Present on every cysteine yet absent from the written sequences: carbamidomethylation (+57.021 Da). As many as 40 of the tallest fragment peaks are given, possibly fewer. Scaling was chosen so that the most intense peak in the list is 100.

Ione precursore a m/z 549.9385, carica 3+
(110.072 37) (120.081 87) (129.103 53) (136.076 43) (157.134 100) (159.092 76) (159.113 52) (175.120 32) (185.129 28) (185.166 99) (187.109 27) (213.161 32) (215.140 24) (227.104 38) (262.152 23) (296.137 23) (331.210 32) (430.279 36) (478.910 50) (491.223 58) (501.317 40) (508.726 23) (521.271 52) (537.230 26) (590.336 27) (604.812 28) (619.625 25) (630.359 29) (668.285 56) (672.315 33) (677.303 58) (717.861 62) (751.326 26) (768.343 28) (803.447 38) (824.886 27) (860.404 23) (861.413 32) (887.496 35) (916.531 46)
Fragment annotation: 175.120: y1, 331.210: y3, 430.279: y4, 501.317: y5, 630.359: y6
Putative peptide: ATLGEISDACEAVVGR, fairly high
Matched intensity: 10% | Bonds covered: 5 of 15 | Precursor neutral mass: 1646.794 Da | Residues whose order the peaks leave open: A1-C10, V14-G15

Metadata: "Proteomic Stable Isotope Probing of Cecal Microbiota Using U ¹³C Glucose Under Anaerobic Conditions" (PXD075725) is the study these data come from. Sample details: organism: mouse cecal microbiota; treatment: 100% U-13C glucose labelling; medium: deoxygenated M9 medium with 0.3 g/L sodium thioglycolate; setting: anaerobic incubation. Digestion was done with trypsin. Which instrument and fragmentation? Orbitrap Fusion Lumos and HCD.